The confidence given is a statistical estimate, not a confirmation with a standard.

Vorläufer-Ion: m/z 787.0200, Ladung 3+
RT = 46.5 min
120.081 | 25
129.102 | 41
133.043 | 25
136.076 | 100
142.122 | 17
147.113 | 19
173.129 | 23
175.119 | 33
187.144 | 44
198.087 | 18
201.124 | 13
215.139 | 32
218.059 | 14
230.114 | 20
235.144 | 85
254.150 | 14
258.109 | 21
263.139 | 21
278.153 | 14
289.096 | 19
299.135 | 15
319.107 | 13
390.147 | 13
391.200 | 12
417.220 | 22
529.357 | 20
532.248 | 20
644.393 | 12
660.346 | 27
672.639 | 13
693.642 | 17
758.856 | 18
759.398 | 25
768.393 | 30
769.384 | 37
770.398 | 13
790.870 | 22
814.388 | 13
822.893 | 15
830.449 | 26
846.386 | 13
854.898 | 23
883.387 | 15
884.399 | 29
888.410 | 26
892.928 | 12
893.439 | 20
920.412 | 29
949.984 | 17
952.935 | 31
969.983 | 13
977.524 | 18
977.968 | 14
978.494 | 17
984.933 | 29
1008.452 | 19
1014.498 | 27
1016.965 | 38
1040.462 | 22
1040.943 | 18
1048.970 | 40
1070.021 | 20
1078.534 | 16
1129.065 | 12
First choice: YVQEMQTMM(ox)EQNADDVRVR, probability 50%; else YVQEMQTM(ox)MEQNADDVRVR, probability 50%
Positional isomers that this scan does not fully resolve.
Taxon: Dicentrarchus labrax
Neutral mass: 2358.038 Da
Assigned peaks, assuming the first: 175.119 (y1), 529.357 (y4), 644.393 (y5), 759.398 (y6), 830.449 (y7), 790.870 (y13++), 854.898 (y14++), 920.412 (y15++), 984.933 (y16++), 1048.970 (y17++), 263.139 (b2), 391.200 (b3), 822.893 (y14-CH4SO++), 846.386 (y14-NH3++), 888.410 (y15-CH4SO++), 952.935 (y16-CH4SO++), 1016.965 (y17-CH4SO++), 1040.462 (y17-NH3++), 235.144 (a2), 136.076 (immonium Y)

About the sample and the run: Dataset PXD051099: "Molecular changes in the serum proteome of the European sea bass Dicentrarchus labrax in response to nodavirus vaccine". Sample: Dicentrarchus labrax. Recorded for this sample: material: blood serum. The peptides come from proteins digested with trypsin. Recorded on Orbitrap Exploris 480.